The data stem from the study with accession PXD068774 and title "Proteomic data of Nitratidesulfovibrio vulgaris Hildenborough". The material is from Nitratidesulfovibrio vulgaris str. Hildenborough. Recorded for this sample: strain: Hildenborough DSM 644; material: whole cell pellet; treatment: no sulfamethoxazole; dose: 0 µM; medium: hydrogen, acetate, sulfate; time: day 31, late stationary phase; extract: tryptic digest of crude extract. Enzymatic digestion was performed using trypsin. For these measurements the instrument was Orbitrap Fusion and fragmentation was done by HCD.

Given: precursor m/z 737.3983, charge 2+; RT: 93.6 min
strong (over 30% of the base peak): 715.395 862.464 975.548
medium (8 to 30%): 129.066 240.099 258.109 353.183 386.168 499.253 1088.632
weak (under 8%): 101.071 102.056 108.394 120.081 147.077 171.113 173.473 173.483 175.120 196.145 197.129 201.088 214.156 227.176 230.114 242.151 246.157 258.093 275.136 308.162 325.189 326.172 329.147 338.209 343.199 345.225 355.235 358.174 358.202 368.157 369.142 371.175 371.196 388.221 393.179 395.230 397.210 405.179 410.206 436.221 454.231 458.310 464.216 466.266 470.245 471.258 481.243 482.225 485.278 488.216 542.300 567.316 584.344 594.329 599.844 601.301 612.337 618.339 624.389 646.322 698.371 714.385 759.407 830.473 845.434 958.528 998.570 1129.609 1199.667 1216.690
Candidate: GAEQILFPC(+57.02)LVAR (99%)
Modified residues: carbamidomethylation on C9; Elemental formula: C66H108N18O18S; Calculated monoisotopic mass: 1472.7810 Da; Mass error: +0.7 ppm; Share of listed intensity explained: 85%; Bonds covered: 11 of 12; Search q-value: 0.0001; Protein: Tryptophanase (tnaA, Q729Z3); Taxon: Nitratidesulfovibrio vulgaris; Precursor neutral mass: 1472.782 Da
Labelled peaks:
m/z 175.120: y1
m/z 246.157: y2
m/z 345.225: y3
m/z 458.310: y4
m/z 618.339: y5
m/z 715.395: y6
m/z 358.202: y6(2+)
m/z 862.464: y7
m/z 975.548: y8
m/z 1088.632: y9
m/z 1216.690: y10
m/z 129.066: b2
m/z 258.109: b3
m/z 386.168: b4
m/z 499.253: b5
m/z 612.337: b6
m/z 759.407: b7
m/z 698.371: y6-NH3
m/z 845.434: y7-NH3
m/z 958.528: y8-NH3
m/z 1199.667: y10-NH3
m/z 240.099: b3-H2O
m/z 368.157: b4-H2O
m/z 369.142: b4-NH3
m/z 481.243: b5-H2O
m/z 482.225: b5-NH3
m/z 594.329: b6-H2O
m/z 101.071: a2
m/z 230.114: a3
m/z 358.174: a4
m/z 471.258: a5
m/z 584.344: a6
m/z 171.113: int(VA)
m/z 201.088: int(AE)
m/z 214.156: int(QI-CO)
m/z 227.176: int(IL)
m/z 242.151: int(QI)
m/z 258.093: int(PC(+57.02))
m/z 329.147: int(AEQ)
m/z 353.183: int(EQI-H2O)
m/z 355.235: int(QIL)
m/z 371.175: int(PC(+57.02)L)
m/z 371.196: int(EQI)
m/z 470.245: int(PC(+57.02)LV)
m/z 102.056: imm E
m/z 120.081: imm F